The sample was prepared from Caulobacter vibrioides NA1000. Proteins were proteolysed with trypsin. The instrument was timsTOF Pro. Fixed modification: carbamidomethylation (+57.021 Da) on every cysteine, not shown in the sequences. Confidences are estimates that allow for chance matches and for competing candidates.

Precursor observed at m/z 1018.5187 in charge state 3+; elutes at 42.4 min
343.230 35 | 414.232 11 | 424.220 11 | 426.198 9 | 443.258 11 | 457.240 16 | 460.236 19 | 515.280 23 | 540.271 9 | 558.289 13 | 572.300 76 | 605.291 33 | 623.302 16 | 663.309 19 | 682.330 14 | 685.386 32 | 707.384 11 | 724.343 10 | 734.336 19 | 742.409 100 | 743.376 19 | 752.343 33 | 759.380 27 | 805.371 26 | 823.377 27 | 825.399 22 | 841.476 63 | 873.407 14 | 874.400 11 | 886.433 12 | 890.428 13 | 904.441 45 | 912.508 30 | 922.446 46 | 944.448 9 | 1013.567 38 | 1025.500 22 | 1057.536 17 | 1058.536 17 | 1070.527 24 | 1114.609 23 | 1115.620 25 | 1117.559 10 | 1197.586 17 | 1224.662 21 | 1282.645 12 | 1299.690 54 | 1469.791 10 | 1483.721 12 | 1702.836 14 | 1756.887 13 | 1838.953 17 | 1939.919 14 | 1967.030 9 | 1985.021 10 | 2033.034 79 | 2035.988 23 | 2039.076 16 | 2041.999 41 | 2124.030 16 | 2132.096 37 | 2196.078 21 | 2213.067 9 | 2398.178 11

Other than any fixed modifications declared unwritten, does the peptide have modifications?
No, none to report.

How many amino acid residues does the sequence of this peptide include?
The peptide is 31 residues long.

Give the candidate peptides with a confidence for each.
SGTLTYEAVFQTTNAGLGQTTAVGIGGDPVK [0.99]

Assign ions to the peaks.
343.230 y3, 515.280 y5, 572.300 y6, 685.386 y7, 742.409 y8, 841.476 y9, 912.508 y10, 1013.567 y11, 1114.609 y12, 1299.690 y14, 1469.791 y16, 1985.021 y21, 2132.096 y22, 460.236 b5, 623.302 b6, 752.343 b7, 823.377 b8, 922.446 b9, 1197.586 b11, 1939.919 b19, 2213.067 b22, 1224.662 y13-18, 1282.645 y14-17, 1838.953 y20-18, 1967.030 y21-18, 1057.536 y22-18^2+, 605.291 b6-18, 734.336 b7-18, 805.371 b8-18, 904.441 b9-18, 2124.030 b21-18, 2196.078 b22-17, 1115.620 y12 isotope

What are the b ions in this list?
b5, b6, b7, b8, b9, b11, b19 and b22.

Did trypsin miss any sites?
No, none.